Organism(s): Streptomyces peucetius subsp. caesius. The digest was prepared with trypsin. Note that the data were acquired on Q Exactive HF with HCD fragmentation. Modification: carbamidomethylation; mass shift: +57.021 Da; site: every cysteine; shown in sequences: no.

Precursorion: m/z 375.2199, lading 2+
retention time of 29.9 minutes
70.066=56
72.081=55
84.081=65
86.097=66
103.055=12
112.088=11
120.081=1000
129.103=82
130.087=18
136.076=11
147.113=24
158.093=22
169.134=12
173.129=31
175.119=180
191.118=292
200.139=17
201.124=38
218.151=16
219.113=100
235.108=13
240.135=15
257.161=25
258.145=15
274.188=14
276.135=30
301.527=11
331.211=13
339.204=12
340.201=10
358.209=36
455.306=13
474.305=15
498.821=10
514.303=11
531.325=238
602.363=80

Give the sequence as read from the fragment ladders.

The precursor sits at m/z 375.2199 with charge 2+, so the neutral mass is 748.425 Da.

Reading the y ions from the C-terminus, with water plus a proton (19.018) as the start:
y1 175.119: +156.101 = R
y2 274.188: +99.069 = V
y4 474.305: +200.117 = a gap (could be L/I + S, or T + V, in either order)
y5 531.325: +57.020 = G
y6 602.363: +71.038 = A
From the final y ion to the whole peptide (MH+): 147.07 = F

From the N-terminus, the b series, with one proton (1.007) as its origin:
b2 219.113: +218.106 = a gap (could be A + F, in either order)
b3 276.135: +57.022 = G

Putting the steps together: FAG{200.117}VR. This is not a full sequence.

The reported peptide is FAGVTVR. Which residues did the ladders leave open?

VT accounts for the 200.117 gap (calc. 200.116).
The whole peptide comes to 748.423 Da, against 748.425 measured.

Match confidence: 99%
Explained peaks: 120.081 = immonium F; 191.118 = a2; 531.325 = y5; 175.119 = y1; 219.113 = b2; 602.363 = y6; 72.081 = immonium V; 201.124 = internal VT; 358.209 = y3-NH3; 173.129 = internal VT-CO; 276.135 = b3; 257.161 = y2-NH3; 158.093 = y1-NH3; 258.145 = internal GVT; 240.135 = internal GVT-H2O; 474.305 = y4; 274.188 = y2; 112.088 = immonium R-NH3; 514.303 = y5-NH3